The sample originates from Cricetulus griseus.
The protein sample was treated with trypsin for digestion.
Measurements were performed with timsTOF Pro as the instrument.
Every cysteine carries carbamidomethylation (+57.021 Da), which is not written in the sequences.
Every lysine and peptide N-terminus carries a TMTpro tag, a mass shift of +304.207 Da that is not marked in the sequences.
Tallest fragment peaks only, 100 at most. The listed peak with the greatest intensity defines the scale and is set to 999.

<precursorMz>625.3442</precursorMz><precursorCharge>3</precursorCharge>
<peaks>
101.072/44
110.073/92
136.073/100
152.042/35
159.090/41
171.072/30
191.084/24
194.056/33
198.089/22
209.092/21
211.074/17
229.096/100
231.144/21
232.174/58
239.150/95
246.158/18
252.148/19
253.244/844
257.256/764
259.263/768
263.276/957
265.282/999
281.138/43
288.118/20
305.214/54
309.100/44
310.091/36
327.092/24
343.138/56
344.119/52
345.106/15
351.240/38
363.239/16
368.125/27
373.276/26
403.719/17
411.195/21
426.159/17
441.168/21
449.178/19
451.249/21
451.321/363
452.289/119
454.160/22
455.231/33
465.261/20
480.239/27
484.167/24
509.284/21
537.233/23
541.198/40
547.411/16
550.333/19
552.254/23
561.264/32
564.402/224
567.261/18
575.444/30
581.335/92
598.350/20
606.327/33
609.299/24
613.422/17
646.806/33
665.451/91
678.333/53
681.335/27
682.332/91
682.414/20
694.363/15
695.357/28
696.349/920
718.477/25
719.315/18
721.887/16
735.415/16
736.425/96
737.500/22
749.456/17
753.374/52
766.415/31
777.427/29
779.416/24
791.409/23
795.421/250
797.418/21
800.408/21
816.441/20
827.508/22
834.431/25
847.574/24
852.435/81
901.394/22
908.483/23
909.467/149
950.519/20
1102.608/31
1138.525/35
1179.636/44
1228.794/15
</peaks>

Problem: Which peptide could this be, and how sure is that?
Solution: FEDVGGNDATLK, almost certain

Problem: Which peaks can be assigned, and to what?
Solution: 288.118 [int. DAT], 305.214 [tag ion], 344.119 [int. GGND], 451.321 [y1], 452.289 [b1], 564.402 [y2], 581.335 [b2], 665.451 [y3], 678.333 [b3-H2O], 696.349 [b3], 718.477 [y4-H2O], 795.421 [b4], 834.431 [b5-H2O], 852.435 [b5], 909.467 [b6], 1138.525 [b8]

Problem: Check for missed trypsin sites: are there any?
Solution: No, none.